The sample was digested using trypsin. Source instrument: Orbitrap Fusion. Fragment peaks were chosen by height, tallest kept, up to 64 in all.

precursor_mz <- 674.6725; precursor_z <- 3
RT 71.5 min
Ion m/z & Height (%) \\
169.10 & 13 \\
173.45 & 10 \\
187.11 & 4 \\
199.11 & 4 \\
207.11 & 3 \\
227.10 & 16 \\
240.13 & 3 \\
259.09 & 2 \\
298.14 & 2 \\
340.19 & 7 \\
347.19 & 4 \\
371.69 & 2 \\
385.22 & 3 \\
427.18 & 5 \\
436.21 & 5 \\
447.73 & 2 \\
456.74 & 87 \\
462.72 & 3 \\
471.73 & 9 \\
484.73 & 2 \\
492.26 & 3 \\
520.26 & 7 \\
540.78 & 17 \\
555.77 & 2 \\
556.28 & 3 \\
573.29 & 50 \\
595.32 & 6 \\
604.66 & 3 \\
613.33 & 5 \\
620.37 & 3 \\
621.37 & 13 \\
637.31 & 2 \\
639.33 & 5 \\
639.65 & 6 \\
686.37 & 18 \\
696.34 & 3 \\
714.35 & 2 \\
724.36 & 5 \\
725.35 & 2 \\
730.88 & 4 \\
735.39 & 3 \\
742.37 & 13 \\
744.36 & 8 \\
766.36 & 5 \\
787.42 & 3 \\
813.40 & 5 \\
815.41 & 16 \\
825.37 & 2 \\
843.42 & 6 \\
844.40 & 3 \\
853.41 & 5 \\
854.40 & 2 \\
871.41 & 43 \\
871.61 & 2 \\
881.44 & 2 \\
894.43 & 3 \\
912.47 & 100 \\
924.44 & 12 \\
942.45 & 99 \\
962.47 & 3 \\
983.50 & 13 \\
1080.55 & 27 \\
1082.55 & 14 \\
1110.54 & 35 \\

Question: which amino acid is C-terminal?
K = lysine.

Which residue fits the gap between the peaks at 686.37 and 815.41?
Here the gap is 129.04, a match for glutamate (E) with its residue mass of 129.04.

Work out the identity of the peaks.
347.19 -> y(3) +AEK, 573.29 -> y(5) +PE, 686.37 -> y(6) +I, 815.41 -> y(7) +E, 912.47 -> y(8) +P, 456.74 -> y(8) 2+, 983.50 -> y(9) +A, 492.26 -> y(9) 2+, 1080.55 -> y(10) +P, 540.78 -> y(10) 2+, 385.22 -> b(3) +EVR, 613.33 -> b(5) +EV, 742.37 -> b(6) +E, 371.69 -> b(6) 2+, 871.41 -> b(7) +E, 436.21 -> b(7) 2+, 942.45 -> b(8) +A, 471.73 -> b(8) 2+, 520.26 -> b(9) 2+ +P, 1110.54 -> b(10) +A, 555.77 -> b(10) 2+, 447.73 -> y(8)-H2O 2+, 696.34 -> y(13)-H2O 2+, 595.32 -> b(5)-H2O, 724.36 -> b(6)-H2O, 853.41 -> b(7)-H2O, 924.44 -> b(8)-H2O, 462.72 -> b(8)-H2O 2+, 843.42 -> a(7), 1082.55 -> a(10), 169.10 -> int AP, 199.11 -> int PE-CO, 227.10 -> int PE, 240.13 -> int APA, 259.09 -> int EE, 298.14 -> int EAP, 340.19 -> int PEI, 427.18 -> int EEAP, 556.28 -> b(10) 2+ isotope

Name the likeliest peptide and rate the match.
EVREVEEAPAPEIPEAEK - 0.99

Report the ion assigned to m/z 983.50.
m/z 983.50: y(9), the last 9 residues (APEIPEAEK), charge 1+.

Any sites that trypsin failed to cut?
1 left uncut: after R3.